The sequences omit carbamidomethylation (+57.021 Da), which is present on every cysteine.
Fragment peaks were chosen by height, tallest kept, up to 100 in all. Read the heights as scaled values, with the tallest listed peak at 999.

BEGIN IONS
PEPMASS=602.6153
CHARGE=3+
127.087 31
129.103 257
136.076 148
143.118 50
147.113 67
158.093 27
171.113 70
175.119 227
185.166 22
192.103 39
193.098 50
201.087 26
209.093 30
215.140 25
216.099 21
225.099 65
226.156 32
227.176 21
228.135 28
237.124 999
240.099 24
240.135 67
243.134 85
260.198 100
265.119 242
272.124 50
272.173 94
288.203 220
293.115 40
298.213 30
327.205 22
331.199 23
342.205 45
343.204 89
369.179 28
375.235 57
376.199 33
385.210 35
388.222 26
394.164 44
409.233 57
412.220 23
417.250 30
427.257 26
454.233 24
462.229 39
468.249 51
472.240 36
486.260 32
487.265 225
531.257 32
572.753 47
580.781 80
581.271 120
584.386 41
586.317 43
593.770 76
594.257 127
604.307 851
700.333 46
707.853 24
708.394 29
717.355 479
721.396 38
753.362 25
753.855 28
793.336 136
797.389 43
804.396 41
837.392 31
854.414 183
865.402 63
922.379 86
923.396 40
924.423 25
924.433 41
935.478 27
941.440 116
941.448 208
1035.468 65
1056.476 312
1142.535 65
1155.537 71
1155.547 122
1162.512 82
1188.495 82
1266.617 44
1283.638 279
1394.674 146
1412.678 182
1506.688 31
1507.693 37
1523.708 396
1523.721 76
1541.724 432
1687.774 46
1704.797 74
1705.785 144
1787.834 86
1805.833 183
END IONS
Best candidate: TYEEKVDSHNGEELR
P(correct): 99%
Lower-ranked matches: none found
PTMs: none
Chemical formula: C75H116N22O30
Precursor mass error: +0.7 ppm
Backbone bonds with an ion: 12 of 14
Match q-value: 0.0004
Residues whose order the peaks leave open: N10-E12
Peak annotations: 136.076 = imm(Y); 158.093 = y1-NH3; 175.119 = y1; 215.140 = EL-CO internal; 225.099 = SH internal; 237.124 = a2; 243.134 = EL internal; 265.119 = b2; 288.203 = y2; 293.115 = YE internal; 343.204 = KVD internal; 394.164 = b3; 417.250 = y3; 472.240 = EKVD internal; 486.260 = EEKV internal; 700.333 = y6-NH3; 717.355 = y6; 837.392 = y7-NH3; 854.414 = y7; 865.402 = b7; 924.423 = y8-NH3; 941.440 = y8; 1056.476 = y9; 1155.537 = y10; 1266.617 = y11-NH3; 1283.638 = y11; 1394.674 = y12-H2O; 1412.678 = y12; 1523.708 = y13-H2O; 1541.724 = y13; 1687.774 = y14-NH3; 1704.797 = y14; 1705.785 = y14 M+1; 1805.833 = precursor

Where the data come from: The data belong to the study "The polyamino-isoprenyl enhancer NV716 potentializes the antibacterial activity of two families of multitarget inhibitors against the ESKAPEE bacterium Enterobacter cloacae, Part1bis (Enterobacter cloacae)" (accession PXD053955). The biological source of the sample is Enterobacter cloacae. Recorded for this sample: strain: ATCC 23355; material: cell lysate; extract: streptavidin enrichment of click-labelled proteins. The digest was prepared with trypsin. Mass spectrometer: Q Exactive Plus. Peaks come from MaxQuant's processed lists, in which most multiply charged fragments are given as 1+.